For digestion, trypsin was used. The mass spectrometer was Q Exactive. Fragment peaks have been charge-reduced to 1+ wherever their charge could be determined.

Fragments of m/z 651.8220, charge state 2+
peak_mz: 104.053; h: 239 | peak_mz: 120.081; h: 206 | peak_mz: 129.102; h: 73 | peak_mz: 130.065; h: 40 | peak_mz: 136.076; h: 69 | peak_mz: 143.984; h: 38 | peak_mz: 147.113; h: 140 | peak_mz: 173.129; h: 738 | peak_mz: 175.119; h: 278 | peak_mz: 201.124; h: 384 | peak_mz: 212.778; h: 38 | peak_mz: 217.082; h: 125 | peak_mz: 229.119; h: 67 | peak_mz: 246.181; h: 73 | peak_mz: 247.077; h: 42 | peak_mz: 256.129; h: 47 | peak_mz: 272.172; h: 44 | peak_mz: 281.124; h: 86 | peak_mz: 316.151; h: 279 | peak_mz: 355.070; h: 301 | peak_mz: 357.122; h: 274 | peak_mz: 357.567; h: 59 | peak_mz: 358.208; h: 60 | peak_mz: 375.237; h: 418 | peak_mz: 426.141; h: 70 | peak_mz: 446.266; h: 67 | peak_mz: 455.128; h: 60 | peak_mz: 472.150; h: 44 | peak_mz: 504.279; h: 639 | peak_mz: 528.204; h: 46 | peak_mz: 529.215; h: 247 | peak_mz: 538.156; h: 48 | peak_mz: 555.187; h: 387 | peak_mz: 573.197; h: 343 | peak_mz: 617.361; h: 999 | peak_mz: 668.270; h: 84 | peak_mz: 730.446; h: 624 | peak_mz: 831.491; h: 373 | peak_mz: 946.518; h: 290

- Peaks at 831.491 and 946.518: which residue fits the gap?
  Taking the difference yields 115.027, in agreement with aspartate (D), residue mass 115.027.

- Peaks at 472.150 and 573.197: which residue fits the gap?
  For a gap of 101.047, the match is threonine (T), with residue mass 101.048.

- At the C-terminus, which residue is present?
  Arginine, written R.

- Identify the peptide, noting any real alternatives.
  [Gln->pyro-Glu]-QNMDTLLESLR (0.99)

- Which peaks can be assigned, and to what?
    104.053 imm. M
  173.129 int SL-CO
  175.119 y1
  201.124 int SL
  217.082 int DT
  247.077 int MD
  357.122 b3
  358.208 y3-NH3
  375.237 y3
  455.128 b4-NH3
  472.150 b4
  504.279 y4
  555.187 b5-H2O
  573.197 b5
  617.361 y5
  668.270 b6-H2O
  730.446 y6
  831.491 y7
  946.518 y8

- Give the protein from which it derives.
  Kinesin-like protein (Tb08.26A17.630, Q57XC6), residues 509 to 519.

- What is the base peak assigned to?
  What appears at m/z 617.361 is y5, namely the last 5 residues (LESLR), charge 1+.